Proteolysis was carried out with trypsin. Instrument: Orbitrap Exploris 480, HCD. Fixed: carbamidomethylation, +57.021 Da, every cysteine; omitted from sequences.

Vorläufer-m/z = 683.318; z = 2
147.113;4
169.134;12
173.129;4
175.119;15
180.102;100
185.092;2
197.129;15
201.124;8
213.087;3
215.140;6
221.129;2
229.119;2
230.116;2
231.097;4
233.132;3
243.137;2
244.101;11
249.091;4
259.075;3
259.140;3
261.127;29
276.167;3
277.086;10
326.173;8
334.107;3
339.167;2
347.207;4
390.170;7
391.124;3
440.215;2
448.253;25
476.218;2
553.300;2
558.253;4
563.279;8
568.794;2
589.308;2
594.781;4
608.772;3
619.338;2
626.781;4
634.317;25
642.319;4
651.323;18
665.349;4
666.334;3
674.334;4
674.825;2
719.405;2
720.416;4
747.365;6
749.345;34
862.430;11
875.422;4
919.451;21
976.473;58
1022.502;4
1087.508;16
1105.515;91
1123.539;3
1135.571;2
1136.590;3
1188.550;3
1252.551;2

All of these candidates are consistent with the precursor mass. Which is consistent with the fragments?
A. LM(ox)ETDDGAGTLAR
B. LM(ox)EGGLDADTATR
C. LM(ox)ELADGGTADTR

Option B: LM(ox)EGGLDADTATR. How many b and y ions does each candidate match? 8 for A, 15 for B and 10 for C.

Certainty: 99%
Marked peaks: y1 = 175.119; y2 = 276.167; y3 = 347.207; y4 = 448.253; y5 = 563.279; y6 = 634.317; y7 = 749.345; y8 = 862.430; y9 = 919.451; y10 = 976.473; y11 = 1105.515; y12 = 1252.551; y12(2+) = 626.781; b2 = 261.127; b3 = 390.170; y2-NH3 = 259.140; y11-H2O = 1087.508; y12-CH4SO = 1188.550; y12-CH4SO(2+) = 594.781; b2-CH4SO = 197.129; b3-CH4SO = 326.173; b5-CH4SO = 440.215; b6-CH4SO = 553.300; a2 = 233.132; precursor-CH4SO(2+) = 651.323; int(LD-CO) = 201.124; int(LD) = 229.119; int(M(ox)E-CO) = 249.091; int(M(ox)E-H2O) = 259.075; int(M(ox)E) = 277.086; int(M(ox)EG) = 334.107